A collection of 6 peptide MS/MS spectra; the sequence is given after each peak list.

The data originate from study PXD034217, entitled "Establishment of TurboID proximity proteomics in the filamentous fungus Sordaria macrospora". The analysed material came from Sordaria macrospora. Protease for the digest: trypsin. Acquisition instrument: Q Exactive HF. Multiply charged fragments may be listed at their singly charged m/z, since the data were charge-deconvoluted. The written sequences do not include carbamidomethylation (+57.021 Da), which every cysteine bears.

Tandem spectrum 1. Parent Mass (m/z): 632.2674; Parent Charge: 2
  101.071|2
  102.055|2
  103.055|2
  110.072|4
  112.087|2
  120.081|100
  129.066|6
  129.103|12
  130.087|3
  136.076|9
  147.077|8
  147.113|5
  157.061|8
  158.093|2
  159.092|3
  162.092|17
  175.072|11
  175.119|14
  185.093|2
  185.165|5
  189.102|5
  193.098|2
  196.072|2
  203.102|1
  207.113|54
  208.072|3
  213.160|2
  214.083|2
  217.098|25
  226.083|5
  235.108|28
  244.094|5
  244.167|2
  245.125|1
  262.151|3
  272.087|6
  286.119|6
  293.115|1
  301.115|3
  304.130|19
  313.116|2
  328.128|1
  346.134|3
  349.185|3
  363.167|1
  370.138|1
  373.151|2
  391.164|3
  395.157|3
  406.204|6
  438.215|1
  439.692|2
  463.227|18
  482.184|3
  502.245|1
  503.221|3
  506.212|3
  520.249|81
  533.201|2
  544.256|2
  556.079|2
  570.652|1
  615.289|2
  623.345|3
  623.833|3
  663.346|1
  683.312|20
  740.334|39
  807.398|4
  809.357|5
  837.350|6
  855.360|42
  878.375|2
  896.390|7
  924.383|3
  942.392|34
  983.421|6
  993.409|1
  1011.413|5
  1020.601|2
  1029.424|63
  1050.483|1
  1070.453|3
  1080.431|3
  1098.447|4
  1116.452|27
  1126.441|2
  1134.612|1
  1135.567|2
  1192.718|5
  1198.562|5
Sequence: FSSSS(+27.99)GYGGGSSR - 90%
Chemical formula: C51H74N16O22 | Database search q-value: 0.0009 | Source protein: Keratin, type I cytoskeletal 9 (KRT9, P35527)
Annotated peaks: 175.119 -> y1 | 262.151 -> y2 | 349.185 -> y3 | 406.204 -> y4 | 463.227 -> y5 | 520.249 -> y6 | 683.312 -> y7 | 740.334 -> y8 | 855.360 -> y9 | 942.392 -> y10 | 1029.424 -> y11 | 1116.452 -> y12 | 235.108 -> b2 | 158.093 -> y1-NH3 | 245.125 -> y2-NH3 | 503.221 -> y6-NH3 | 837.350 -> y9-H2O | 924.383 -> y10-H2O | 1011.413 -> y11-H2O | 506.212 -> y11-H2O^2 | 1098.447 -> y12-H2O | 217.098 -> b2-H2O | 304.130 -> b3-H2O | 391.164 -> b4-H2O | 207.113 -> a2 | 147.077 -> internal SS-CO | 157.061 -> internal SS-H2O | 175.072 -> internal SS | 112.087 -> immonium R-NH3 | 120.081 -> immonium F | 136.076 -> immonium Y

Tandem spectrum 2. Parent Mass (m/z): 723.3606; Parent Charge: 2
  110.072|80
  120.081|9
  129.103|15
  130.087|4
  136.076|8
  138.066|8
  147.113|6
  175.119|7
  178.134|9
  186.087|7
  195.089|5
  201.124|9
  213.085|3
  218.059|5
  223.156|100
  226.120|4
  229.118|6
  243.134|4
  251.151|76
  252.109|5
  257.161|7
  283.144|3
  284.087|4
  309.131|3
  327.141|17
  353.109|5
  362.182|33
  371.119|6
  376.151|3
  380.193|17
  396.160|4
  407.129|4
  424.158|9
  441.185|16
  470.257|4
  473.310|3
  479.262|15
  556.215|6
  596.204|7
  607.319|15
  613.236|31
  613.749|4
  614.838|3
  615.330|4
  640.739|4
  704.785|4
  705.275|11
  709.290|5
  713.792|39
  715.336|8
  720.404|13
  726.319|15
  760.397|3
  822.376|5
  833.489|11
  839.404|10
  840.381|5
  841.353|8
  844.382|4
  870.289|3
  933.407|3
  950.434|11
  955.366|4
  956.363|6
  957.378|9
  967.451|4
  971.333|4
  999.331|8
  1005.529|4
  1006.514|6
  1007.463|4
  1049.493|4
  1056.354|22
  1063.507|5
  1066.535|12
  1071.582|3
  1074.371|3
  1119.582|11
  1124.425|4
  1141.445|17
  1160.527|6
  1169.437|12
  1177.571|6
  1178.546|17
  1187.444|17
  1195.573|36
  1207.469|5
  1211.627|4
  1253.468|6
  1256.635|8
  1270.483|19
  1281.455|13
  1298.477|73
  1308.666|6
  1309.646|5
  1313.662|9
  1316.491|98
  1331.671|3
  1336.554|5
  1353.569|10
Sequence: HIEVQLLGDNHGN - 99%
Chemical formula: C61H96N20O21 | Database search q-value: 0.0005 | Source protein: Pyruvate carboxylase (SMACR_05967, A0A8S8ZUM7)
Annotated peaks: 327.141 -> y3 | 441.185 -> y4 | 556.215 -> y5 | 613.236 -> y6 | 726.319 -> y7 | 839.404 -> y8 | 967.451 -> y9 | 1066.535 -> y10 | 1195.573 -> y11 | 1308.666 -> y12 | 251.151 -> b2 | 380.193 -> b3 | 479.262 -> b4 | 607.319 -> b5 | 720.404 -> b6 | 833.489 -> b7 | 1005.529 -> b9 | 1119.582 -> b10 | 1256.635 -> b11 | 1313.662 -> b12 | 309.131 -> y3-H2O | 424.158 -> y4-NH3 | 596.204 -> y6-NH3 | 709.290 -> y7-NH3 | 822.376 -> y8-NH3 | 950.434 -> y9-NH3 | 1049.493 -> y10-NH3 | 1177.571 -> y11-H2O | 1178.546 -> y11-NH3 | 362.182 -> b3-H2O | 223.156 -> a2 | 195.089 -> internal HG | 201.124 -> internal EV-CO | 229.118 -> internal EV | 243.134 -> internal IE | 252.109 -> internal NH | 110.072 -> immonium H

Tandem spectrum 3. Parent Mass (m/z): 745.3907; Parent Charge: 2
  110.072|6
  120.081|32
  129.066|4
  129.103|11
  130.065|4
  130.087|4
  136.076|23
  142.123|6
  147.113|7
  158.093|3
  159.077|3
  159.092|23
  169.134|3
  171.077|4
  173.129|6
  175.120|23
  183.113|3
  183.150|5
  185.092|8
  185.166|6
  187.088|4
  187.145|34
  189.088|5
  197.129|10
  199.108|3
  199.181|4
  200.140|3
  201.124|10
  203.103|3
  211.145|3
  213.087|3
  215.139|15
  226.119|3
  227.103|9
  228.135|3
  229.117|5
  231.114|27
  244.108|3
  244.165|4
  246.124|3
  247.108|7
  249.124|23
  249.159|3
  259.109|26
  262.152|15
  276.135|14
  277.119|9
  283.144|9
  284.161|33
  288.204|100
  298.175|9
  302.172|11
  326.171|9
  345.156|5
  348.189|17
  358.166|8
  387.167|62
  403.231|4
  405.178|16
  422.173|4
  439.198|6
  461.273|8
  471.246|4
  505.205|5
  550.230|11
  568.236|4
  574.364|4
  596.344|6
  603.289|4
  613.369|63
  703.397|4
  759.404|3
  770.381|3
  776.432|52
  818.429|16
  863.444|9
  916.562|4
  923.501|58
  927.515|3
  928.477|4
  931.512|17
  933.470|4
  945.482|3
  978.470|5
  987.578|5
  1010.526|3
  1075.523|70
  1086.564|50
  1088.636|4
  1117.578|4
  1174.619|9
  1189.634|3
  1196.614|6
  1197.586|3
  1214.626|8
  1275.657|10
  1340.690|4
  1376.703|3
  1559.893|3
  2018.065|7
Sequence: ITTGWLDELISNK - 99%
Chemical formula: C67H108N16O22 | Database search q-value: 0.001 | Source protein: Biotin carboxylase (SMACR_09567, A0A8S8ZG96)
Annotated peaks: 147.113 -> y1 | 348.189 -> y3 | 461.273 -> y4 | 574.364 -> y5 | 703.397 -> y6 | 818.429 -> y7 | 931.512 -> y8 | 1117.578 -> y9 | 1174.619 -> y10 | 1275.657 -> y11 | 1376.703 -> y12 | 215.139 -> b2 | 129.103 -> y1-H2O | 130.087 -> y1-NH3 | 197.129 -> b2-H2O | 298.175 -> b3-H2O | 187.145 -> a2 | 159.092 -> immonium W

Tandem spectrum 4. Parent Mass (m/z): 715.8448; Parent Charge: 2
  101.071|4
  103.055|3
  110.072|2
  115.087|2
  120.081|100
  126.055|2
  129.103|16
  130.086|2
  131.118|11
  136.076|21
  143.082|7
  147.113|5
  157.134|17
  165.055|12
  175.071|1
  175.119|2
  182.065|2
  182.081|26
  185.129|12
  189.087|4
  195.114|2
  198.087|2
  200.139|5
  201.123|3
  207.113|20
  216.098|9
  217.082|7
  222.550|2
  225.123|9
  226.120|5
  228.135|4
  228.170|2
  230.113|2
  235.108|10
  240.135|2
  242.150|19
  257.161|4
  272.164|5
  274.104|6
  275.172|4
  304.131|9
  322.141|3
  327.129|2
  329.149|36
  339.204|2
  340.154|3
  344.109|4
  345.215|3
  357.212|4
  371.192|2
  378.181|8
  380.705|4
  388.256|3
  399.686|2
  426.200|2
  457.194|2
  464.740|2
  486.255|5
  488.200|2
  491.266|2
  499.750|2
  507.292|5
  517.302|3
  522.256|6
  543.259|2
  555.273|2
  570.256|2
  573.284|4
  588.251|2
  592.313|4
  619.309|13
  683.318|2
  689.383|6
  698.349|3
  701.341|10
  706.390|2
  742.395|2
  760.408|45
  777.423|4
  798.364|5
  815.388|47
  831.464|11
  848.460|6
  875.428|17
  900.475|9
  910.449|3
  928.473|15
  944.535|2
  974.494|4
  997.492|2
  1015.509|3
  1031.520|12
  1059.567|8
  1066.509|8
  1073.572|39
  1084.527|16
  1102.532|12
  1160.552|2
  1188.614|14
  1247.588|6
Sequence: KVEESQNISSFY - 99%
Chemical formula: C63H95N15O23 | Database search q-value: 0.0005 | Source protein: nitric oxide dioxygenase (SMACR_05696, A0A8S8ZP45)
Annotated peaks: 182.081 -> y1 | 329.149 -> y2 | 228.170 -> b2 | 357.212 -> b3 | 486.255 -> b4 | 573.284 -> b5 | 701.341 -> b6 | 815.388 -> b7 | 928.473 -> b8 | 464.740 -> b8^2 | 1015.509 -> b9 | 1102.532 -> b10 | 339.204 -> b3-H2O | 555.273 -> b5-H2O | 798.364 -> b7-NH3 | 399.686 -> b7-NH3^2 | 997.492 -> b9-H2O | 1084.527 -> b10-H2O | 543.259 -> b10-NH3^2 | 900.475 -> a8 | 304.131 -> internal SSF-H2O | 322.141 -> internal SSF | 101.071 -> immonium Q | 120.081 -> immonium F | 136.076 -> immonium Y

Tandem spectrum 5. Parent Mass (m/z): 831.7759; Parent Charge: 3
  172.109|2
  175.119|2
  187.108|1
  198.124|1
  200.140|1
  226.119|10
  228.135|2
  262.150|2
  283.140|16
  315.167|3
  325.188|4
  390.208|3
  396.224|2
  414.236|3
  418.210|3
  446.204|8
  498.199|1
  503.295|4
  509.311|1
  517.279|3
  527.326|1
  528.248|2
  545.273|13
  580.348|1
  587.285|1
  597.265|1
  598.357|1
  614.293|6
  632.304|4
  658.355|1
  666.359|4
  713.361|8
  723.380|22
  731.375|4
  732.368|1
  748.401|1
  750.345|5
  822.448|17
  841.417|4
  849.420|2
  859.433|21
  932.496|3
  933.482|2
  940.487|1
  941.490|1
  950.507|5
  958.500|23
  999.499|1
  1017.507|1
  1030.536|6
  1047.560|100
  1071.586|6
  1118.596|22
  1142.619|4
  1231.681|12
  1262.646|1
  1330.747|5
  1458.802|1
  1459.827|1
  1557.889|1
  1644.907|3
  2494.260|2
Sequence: (+27.99)-YLPGQYVSVQVLAPQVGYLQSR - 85%
Chemical formula: C115H177N29O33 | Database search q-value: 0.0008 | Source protein: nitric oxide dioxygenase (SMACR_05696, A0A8S8ZP45)
Annotated peaks: 175.119 -> y1 | 262.150 -> y2 | 390.208 -> y3 | 503.295 -> y4 | 666.359 -> y5 | 723.380 -> y6 | 822.448 -> y7 | 950.507 -> y8 | 1047.560 -> y9 | 1118.596 -> y10 | 1231.681 -> y11 | 1330.747 -> y12 | 1458.802 -> y13 | 1557.889 -> y14 | 1644.907 -> y15 | 587.285 -> b5 | 750.345 -> b6 | 849.420 -> b7 | 1262.646 -> b11 | 932.496 -> y8-H2O | 933.482 -> y8-NH3 | 1030.536 -> y9-NH3 | 1142.619 -> y21-H2O^2 | 1017.507 -> b9-H2O | 187.108 -> internal VS | 198.124 -> internal PQ-CO | 200.140 -> internal VQ-CO | 226.119 -> internal PQ | 228.135 -> internal VQ | 283.140 -> internal PGQ | 315.167 -> internal SVQ | 325.188 -> internal PQV | 396.224 -> internal LPGQ | 414.236 -> internal VSVQ | 446.204 -> internal PGQY | 545.273 -> internal PGQYV | 632.304 -> internal PGQYVS | 658.355 -> internal PQVGYL

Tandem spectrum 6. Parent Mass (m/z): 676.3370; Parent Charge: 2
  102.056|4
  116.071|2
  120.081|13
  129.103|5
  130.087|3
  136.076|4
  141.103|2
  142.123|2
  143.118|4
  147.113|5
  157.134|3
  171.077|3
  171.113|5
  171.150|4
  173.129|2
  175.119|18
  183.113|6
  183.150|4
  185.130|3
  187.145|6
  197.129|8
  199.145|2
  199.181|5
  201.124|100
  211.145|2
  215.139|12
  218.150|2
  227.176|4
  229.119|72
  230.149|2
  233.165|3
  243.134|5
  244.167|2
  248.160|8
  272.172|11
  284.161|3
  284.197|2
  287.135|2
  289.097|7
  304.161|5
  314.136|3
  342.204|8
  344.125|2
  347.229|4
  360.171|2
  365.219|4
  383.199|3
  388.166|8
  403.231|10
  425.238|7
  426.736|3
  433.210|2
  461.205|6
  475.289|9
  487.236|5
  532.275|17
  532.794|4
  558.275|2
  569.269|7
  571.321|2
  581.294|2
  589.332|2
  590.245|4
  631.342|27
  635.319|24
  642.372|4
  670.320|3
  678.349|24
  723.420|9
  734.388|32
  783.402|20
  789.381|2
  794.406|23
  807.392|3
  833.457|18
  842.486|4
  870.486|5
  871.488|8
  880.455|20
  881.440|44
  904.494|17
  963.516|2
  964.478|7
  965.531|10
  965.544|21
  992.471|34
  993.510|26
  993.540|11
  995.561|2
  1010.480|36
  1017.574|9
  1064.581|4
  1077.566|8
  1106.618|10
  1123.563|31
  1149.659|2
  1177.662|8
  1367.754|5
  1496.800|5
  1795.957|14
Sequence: DLLT(+27.99)SYVEVER - 85%
Chemical formula: C59H94N14O22 | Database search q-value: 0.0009 | Source protein: Biotin carboxylase (SMACR_09567, A0A8S8ZG96)
Annotated peaks: 175.119 -> y1 | 304.161 -> y2 | 403.231 -> y3 | 532.275 -> y4 | 631.342 -> y5 | 794.406 -> y6 | 881.440 -> y7 | 1010.480 -> y8 | 1123.563 -> y9 | 229.119 -> b2 | 342.204 -> b3 | 558.275 -> b5 | 287.135 -> y2-NH3 | 992.471 -> y8-H2O | 201.124 -> a2 | 199.181 -> internal LL-CO | 215.139 -> internal LT(+27.99)-CO | 227.176 -> internal LL | 243.134 -> internal LT(+27.99) | 102.056 -> immonium E | 136.076 -> immonium Y